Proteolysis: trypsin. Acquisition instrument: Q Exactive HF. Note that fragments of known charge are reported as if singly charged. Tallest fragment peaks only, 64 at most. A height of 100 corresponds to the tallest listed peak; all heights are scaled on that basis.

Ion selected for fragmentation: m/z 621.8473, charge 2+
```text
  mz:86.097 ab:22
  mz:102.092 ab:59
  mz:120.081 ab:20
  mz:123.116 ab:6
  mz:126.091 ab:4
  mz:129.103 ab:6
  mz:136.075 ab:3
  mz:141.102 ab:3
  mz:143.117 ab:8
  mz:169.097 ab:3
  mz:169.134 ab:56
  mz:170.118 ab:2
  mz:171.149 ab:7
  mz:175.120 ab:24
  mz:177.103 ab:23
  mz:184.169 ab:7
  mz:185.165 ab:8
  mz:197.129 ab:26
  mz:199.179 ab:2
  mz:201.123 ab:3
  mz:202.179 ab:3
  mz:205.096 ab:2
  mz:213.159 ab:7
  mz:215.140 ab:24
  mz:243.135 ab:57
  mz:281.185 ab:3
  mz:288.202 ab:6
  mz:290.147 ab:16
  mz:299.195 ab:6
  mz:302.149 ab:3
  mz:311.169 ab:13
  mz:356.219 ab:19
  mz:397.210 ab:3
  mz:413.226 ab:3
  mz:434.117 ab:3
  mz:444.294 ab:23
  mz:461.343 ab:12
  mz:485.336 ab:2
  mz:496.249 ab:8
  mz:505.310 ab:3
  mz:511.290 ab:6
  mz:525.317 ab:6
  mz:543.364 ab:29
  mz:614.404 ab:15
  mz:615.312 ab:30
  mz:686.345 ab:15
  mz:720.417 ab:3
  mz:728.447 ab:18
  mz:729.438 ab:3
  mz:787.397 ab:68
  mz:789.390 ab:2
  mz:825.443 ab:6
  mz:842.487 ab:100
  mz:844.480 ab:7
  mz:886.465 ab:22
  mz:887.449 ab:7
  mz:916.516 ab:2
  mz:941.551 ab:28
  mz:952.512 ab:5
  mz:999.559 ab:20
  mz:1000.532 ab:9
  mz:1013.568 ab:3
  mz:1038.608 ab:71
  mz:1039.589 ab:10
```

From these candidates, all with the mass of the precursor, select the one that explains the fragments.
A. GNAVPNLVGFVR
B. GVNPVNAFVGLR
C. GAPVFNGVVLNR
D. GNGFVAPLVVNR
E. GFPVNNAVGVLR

Choice E, GFPVNNAVGVLR.

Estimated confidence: 0.90
Fragment ions: 175.120 y1; 288.202 y2; 444.294 y4; 543.364 y5; 614.404 y6; 728.447 y7; 842.487 y8; 941.551 y9; 1038.608 y10; 205.096 b2; 302.149 b3; 299.195 y6-NH3++; 825.443 y8-NH3; 413.226 y8-NH3++; 511.290 y10-NH3++; 177.103 a2; 169.134 internal PV-CO; 185.165 internal VL-CO; 197.129 internal PV; 213.159 internal VL; 86.097 immonium L/I; 120.081 immonium F